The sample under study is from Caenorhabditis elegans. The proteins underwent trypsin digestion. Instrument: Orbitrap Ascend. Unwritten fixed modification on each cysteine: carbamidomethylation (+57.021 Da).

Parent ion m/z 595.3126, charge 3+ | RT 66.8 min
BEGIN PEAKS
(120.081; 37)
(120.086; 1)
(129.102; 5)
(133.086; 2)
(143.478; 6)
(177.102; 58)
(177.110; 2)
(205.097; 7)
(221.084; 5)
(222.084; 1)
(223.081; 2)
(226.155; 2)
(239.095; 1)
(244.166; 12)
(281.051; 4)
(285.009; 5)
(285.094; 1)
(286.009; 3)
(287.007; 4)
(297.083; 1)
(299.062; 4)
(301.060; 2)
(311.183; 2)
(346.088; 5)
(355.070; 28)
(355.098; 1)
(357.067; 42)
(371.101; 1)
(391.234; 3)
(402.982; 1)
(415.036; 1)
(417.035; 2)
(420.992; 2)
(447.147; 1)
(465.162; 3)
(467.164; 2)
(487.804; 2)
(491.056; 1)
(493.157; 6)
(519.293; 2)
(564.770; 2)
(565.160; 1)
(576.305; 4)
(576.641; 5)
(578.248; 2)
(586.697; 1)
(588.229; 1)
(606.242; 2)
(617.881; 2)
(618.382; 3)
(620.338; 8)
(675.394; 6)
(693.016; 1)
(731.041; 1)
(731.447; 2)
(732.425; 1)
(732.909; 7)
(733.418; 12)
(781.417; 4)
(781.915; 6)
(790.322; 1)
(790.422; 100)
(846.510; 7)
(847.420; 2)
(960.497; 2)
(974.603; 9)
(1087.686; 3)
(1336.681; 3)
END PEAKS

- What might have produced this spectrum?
  * GFDDDFIKLLTQFPK	near certain, 99%

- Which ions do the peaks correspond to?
  immonium F 120.081, y1-H2O 129.102, a2 177.102, b2 205.097, y2-H2O 226.155, y2 244.166, internal DDD 346.088, y3 391.234, y8 2+ 487.804, internal FDDD 493.157, y4 519.293, y14 3+ 576.305, y14 3+ iso1 576.641, y10 2+ 617.881, y10 2+ iso1 618.382, y5 620.338, y11 2+ 675.394, y12 2+ 732.909, y6 733.418, y13-H2O 2+ 781.417, y13-NH3 2+ 781.915, y13 2+ 790.422, y7 846.510, y8 974.603, y9 1087.686